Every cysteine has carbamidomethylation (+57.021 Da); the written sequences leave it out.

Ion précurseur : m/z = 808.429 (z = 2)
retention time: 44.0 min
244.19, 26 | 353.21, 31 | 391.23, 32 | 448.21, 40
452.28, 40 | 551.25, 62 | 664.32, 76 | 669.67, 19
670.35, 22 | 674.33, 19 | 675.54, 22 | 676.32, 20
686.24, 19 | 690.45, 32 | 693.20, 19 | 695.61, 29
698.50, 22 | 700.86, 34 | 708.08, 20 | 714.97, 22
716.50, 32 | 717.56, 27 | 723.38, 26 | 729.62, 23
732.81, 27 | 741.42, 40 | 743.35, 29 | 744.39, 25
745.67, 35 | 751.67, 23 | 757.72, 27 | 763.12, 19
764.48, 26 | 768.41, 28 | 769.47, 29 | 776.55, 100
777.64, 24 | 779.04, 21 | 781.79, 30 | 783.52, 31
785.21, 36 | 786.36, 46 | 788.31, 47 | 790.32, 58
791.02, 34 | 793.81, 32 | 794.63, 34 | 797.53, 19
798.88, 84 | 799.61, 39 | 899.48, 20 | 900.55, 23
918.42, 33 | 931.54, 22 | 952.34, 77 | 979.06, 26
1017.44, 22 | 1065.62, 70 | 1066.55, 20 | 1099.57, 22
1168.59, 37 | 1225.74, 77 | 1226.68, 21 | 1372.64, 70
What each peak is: 244.19 y2 +PK; 391.23 y3 +M(+15.99); 448.21 y4 +G; 690.45 y6 +EL; 952.34 y8 +FD; 1065.62 y9 +L; 353.21 b3 +(-17.03)-QLQ; 452.28 b4 +V; 551.25 b5 +V; 664.32 b6 +L; 1168.59 b10; 1225.74 b11 +G; 1372.64 b12 +M(+15.99); 799.61 prec-H2O 2+; 1066.55 y9 isotope; 1226.68 b11 isotope
Plausible peptides: {"(-17.03)-QLQVVLFDELGM(+15.99)PK": "99%"}
Modifications: cyclisation to pyroglutamate on the N-terminus and oxidation on M12
Elemental formula: C74H118N16O22S
Backbone bonds with an ion: 8 of 13
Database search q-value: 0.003
Neutral mass: 1614.843 Da
Order not shown by the fragments: Q1-Q3, F7-D8, E9-L10, P13-K14

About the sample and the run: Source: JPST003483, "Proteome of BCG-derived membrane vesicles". Sample origin: Mycobacterium tuberculosis variant bovis BCG. Conditions of this sample: strain: BCG; material: membrane vesicles; extract: SDS-PAGE in-gel tryptic digest. Proteolysis was carried out with trypsin. These spectra were measured on LTQ Orbitrap Velos Pro. Expect fragment mass errors of up to 0.5 m/z.